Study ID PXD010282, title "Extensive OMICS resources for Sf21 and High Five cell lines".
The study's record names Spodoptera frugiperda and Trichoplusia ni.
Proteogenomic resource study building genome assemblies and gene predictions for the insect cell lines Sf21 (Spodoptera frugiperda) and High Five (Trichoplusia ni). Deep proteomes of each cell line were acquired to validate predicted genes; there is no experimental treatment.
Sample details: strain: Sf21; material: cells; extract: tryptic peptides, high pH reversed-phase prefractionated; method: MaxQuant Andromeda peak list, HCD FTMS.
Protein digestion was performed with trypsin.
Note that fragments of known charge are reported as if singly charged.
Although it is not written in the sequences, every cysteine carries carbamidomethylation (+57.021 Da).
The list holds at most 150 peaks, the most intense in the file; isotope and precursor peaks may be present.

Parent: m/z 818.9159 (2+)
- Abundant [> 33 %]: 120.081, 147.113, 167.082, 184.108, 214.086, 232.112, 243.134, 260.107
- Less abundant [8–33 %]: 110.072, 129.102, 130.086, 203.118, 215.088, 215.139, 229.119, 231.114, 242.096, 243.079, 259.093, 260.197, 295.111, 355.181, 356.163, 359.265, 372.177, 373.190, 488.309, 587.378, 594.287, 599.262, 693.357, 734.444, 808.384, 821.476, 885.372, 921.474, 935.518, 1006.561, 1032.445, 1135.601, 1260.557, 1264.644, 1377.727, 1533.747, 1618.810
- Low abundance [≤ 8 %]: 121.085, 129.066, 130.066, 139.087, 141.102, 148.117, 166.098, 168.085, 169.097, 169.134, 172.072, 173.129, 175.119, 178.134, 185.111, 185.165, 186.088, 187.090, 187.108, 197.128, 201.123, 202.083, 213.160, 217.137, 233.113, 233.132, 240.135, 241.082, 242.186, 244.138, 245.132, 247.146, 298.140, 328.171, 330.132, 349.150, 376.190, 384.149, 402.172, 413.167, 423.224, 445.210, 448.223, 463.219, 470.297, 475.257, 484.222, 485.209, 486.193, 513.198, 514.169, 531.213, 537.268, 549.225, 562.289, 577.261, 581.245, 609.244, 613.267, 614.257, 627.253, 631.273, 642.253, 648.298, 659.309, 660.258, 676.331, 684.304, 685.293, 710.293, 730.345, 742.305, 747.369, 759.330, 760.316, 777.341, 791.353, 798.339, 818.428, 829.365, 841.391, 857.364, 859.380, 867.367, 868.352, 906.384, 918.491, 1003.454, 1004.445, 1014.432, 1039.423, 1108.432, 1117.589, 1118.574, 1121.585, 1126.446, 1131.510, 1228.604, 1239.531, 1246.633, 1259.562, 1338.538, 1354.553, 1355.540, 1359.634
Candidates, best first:
1. QMLEEANSFVEVIK, near certain
Modifications: none
Molecular formula: C72H117N17O24S
Calculated mass: 1635.8178 Da
Protein's organism: Spodoptera frugiperda
Annotation: imm(F) at 120.081, imm(F) isotope at 121.085, y1-H2O at 129.102, y1-NH3 at 130.086, y1 at 147.113, y1 isotope at 148.117, internal VI-CO at 185.165, internal AN at 186.088, internal VE-CO at 201.123, internal NS at 202.083, internal VI at 213.160, internal LE-CO at 215.139, internal ML-CO at 217.137, internal VE at 229.119, a2 at 232.112, a2 isotope at 233.113, internal EE-H2O at 241.082, b2-H2O at 242.096, y2-H2O at 242.186, b2-NH3 at 243.079, internal LE at 243.134, internal LE isotope at 244.138, internal ML at 245.132, internal FV at 247.146, internal EE at 259.093, b2 at 260.107, y2 at 260.197, internal EEA at 330.132, internal NSF at 349.150, b3-H2O at 355.181, b3-NH3 at 356.163, y3 at 359.265, internal LEE at 372.177, b3 at 373.190, internal FVE at 376.190, internal SFVE at 463.219, y4-H2O at 470.297, internal FVEV at 475.257, b4-H2O at 484.222, b4-NH3 at 485.209, y4 at 488.309, y5 at 587.378, b5-H2O at 613.267, b5 at 631.273, b6-H2O at 684.304, b6-NH3 at 685.293, y6 at 734.444, b7-H2O at 798.339, y7 at 821.476, b8-H2O at 885.372, y8-NH3 at 918.491, y8 at 935.518, y9 at 1006.561, b9-H2O at 1032.445, y10-H2O at 1117.589, y10-NH3 at 1118.574, b10-H2O at 1131.510, y10 at 1135.601, y11-H2O at 1246.633, b11-H2O at 1260.557, y11 at 1264.644, b12-H2O at 1359.634, y12 at 1377.727